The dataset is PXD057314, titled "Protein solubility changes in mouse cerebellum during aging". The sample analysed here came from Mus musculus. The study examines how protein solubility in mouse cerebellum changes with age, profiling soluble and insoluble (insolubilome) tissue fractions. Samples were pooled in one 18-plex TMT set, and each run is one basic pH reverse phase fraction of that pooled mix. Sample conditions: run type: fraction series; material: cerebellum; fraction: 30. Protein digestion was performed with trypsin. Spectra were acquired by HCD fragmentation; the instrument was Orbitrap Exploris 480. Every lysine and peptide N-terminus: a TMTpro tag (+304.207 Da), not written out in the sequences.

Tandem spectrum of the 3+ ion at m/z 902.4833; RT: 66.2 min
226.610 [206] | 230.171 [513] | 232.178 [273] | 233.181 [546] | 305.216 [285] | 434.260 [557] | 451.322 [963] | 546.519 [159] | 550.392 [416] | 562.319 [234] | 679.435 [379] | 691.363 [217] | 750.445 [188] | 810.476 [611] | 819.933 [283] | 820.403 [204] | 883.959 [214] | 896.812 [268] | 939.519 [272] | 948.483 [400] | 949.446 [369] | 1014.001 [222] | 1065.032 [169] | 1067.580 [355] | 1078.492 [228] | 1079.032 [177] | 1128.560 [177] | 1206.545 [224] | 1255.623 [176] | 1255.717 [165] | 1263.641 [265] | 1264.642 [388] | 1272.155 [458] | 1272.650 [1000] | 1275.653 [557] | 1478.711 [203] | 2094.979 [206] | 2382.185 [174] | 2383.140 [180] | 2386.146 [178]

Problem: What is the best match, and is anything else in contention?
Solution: EQEEEEQKQEMEVK
Reliability: 99%
Lower-ranked matches: none

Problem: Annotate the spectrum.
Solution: 451.322 y1 +K, 550.392 y2 +V, 679.435 y3 +E, 810.476 y4 +M, 939.519 y5 +E, 1067.580 y6 +Q, 750.445 y7++ +K, 434.260 b1 +E, 562.319 b2 +Q, 691.363 b3 +E, 820.403 b4 +E, 949.446 b5 +E, 1078.492 b6 +E, 1206.545 b7 +Q, 819.933 b8++ +K, 883.959 b9++ +Q, 948.483 b10++ +E, 1014.001 b11++ +M, 896.812 precursor-NH3+++, 305.216 intact tag

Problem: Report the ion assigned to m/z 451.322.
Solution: The peak at m/z 451.322 is the ion y1, which here means the last residue (K), charge 1+.

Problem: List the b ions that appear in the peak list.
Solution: b1, b2, b3, b4, b5, b6, b7, b8, b9, b10 and b11.

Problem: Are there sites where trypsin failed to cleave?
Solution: 1 found, after K8.

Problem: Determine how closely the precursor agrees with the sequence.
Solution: With a calculated m/z of 902.4755, the error comes to +8.6 ppm.